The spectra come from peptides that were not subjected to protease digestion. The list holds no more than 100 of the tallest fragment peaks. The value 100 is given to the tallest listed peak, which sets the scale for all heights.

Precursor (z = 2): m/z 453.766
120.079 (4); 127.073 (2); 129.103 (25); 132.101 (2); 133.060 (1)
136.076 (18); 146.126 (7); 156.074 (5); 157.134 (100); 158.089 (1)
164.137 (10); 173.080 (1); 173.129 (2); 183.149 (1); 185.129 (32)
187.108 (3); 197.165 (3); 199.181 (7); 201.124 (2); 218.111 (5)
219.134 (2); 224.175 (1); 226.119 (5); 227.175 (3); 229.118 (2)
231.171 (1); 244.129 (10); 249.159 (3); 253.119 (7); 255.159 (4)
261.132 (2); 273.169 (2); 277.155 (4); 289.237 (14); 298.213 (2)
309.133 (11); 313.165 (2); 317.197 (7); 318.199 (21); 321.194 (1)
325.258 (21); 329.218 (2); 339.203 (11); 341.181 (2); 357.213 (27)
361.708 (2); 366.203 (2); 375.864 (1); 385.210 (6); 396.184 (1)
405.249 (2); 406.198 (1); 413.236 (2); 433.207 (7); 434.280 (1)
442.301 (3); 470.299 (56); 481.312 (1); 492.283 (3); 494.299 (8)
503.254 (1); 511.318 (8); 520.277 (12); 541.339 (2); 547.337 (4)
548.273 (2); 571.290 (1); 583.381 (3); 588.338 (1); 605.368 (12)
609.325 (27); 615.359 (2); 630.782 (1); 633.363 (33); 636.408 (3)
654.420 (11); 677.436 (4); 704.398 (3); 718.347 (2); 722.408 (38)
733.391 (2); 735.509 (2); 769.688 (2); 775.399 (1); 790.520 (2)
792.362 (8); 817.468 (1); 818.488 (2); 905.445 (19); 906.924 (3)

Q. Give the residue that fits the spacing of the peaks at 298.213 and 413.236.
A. The two peaks differ by 115.023; this matches aspartate (D), residue mass 115.027.

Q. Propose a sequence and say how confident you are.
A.
- ALLDKLYA, probability 0.99

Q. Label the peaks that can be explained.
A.
m/z 136.076: imm. Y
m/z 157.134: a2
m/z 185.129: b2
m/z 253.119: y2
m/z 298.213: b3
m/z 357.213: internal LDK
m/z 361.708: y6 2+
m/z 366.203: y3
m/z 405.249: internal KLY
m/z 413.236: b4
m/z 470.299: internal LLDK
m/z 494.299: y4
m/z 520.277: internal DKLY
m/z 541.339: b5
m/z 609.325: y5
m/z 636.408: b6-H2O
m/z 654.420: b6
m/z 704.398: y6-H2O
m/z 722.408: y6

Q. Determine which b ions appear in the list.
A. b2, b3, b4, b5 and b6.

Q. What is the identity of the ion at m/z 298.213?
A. The peak at m/z 298.213 comes from b3, that is, the first 3 residues (ALL), charge 1+.

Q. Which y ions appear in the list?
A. y2, y3, y4, y5 and y6.